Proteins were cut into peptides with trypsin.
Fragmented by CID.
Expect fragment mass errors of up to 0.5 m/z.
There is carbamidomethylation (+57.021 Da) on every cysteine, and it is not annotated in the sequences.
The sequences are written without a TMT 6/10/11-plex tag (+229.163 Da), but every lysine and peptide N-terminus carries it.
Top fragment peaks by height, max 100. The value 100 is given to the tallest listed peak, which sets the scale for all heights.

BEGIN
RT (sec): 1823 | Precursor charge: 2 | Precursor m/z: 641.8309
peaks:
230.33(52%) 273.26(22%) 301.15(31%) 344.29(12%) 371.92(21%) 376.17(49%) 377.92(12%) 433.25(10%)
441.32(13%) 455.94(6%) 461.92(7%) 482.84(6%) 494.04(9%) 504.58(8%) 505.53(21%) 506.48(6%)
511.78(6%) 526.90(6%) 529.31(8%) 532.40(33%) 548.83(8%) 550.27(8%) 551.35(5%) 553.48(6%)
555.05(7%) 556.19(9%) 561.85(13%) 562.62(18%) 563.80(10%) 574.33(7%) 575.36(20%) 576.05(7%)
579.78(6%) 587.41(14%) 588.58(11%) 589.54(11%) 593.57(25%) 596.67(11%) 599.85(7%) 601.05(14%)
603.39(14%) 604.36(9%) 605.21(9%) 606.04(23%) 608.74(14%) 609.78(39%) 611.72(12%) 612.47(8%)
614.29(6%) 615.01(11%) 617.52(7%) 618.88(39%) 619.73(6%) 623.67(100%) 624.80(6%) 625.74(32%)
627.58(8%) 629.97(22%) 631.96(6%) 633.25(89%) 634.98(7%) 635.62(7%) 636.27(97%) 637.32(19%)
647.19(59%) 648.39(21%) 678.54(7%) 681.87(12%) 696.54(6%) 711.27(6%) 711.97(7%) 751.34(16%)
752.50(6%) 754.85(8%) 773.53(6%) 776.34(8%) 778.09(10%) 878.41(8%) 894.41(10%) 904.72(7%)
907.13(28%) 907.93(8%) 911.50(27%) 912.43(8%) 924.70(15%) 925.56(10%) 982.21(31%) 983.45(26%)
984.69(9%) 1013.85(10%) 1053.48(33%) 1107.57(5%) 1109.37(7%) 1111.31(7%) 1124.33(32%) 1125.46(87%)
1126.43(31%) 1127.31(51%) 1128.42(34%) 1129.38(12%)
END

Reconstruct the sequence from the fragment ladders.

Taking the precursor at m/z 641.8309 with its charge of 2+, we get a neutral mass of 1281.647 Da.

The y series goes from the C-terminus, and its starting value is water plus a proton (19.018):
y1 376.17: +357.15 = K(+229.16)
y3 636.27: +260.10 = a gap that fits E + M, or F + L/I, or L/I + M(+15.99), or P + Y (order open)
y4 751.34: +115.07 = D
y5 911.50: +160.16 = C(+57.02)
y6 982.21: +70.71 = A
The gap from the last y ion to the whole peptide (MH+) is 300.44, which corresponds to A with the terminal +229.16

From the N-terminus, the b series, with one proton (1.007) as its origin:
b1 301.15: +300.14 = A with the terminal +229.16
b2 371.92: +70.77 = A
b3 532.40: +160.48 = C(+57.02)
b4 647.19: +114.79 = D
b5 778.09: +130.90 = M
b6 907.13: +129.04 = E
From the final b ion to the whole peptide (MH+ minus water): 357.51 = K(+229.16)

Match = AACDMEK, mass (calc.) = 1281.646 Da.

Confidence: 99%
Labelled peaks:
376.17 → y1
636.27 → y3
751.34 → y4
911.50 → y5
982.21 → y6
301.15 → b1
371.92 → b2
532.40 → b3
647.19 → b4
778.09 → b5
907.13 → b6
273.26 → a1
344.29 → a2
637.32 → y3 iso1
648.39 → b4 iso1
752.50 → y4 iso1
907.93 → b6 iso1
912.43 → y5 iso1